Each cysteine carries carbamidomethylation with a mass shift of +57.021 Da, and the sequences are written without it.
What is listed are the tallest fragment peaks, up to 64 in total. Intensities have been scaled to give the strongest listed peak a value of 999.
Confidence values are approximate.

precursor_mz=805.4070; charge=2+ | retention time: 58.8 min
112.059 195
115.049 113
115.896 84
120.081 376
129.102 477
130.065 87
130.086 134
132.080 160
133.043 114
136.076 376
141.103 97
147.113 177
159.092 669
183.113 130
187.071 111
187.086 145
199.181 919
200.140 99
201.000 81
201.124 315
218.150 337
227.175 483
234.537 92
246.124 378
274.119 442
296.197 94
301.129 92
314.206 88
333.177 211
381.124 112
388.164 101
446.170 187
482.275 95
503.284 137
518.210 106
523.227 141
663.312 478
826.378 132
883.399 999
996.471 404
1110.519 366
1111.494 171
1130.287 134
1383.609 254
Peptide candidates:
1) ILSWNLGYCGLDAK (prob. 99%)
Elemental formula: C73H112N18O21S; Theoretical neutral mass: 1608.7970 Da; Source protein: Endonuclease/exonuclease/phosphatase familyprotein (TPE_0469, S5ZSB1); Location: 61-74; Observed mass: 1608.799 Da; Order not fixed by the main ion series: G10-L11
Interpreted peaks: y(1)-H2O (129.102) | y(1)-NH3 (130.086) | Imm-C(cam) (133.043) | Imm-Y (136.076) | y(1) (147.113) | Imm-W (159.092) | int(DA) (187.071) | a(2) (199.181) | y(2)-H2O (200.140) | y(2)-NH3 (201.124) | y(2) (218.150) | b(2) (227.175) | int(SW-CO) (246.124) | int(SW) (274.119) | b(3)-H2O (296.197) | int(WN) (301.129) | b(3) (314.206) | y(3) (333.177) | int(GYC) (381.124) | int(CGLD) (446.170) | b(4)-H2O (482.275) | y(5) (503.284) | y(6) (663.312) | y(7) (826.378) | y(8) (883.399) | y(9) (996.471) | y(10) (1110.519) | y(12) (1383.609)

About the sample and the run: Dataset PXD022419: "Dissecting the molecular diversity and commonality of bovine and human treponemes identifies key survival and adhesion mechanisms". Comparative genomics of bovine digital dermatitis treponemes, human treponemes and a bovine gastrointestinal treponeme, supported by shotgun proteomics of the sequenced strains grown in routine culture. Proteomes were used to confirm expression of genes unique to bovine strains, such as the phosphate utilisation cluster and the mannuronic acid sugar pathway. Sample conditions: organism: Treponema pedis; material: cell pellet. Cleaved with trypsin. Instrument of acquisition: Q Exactive.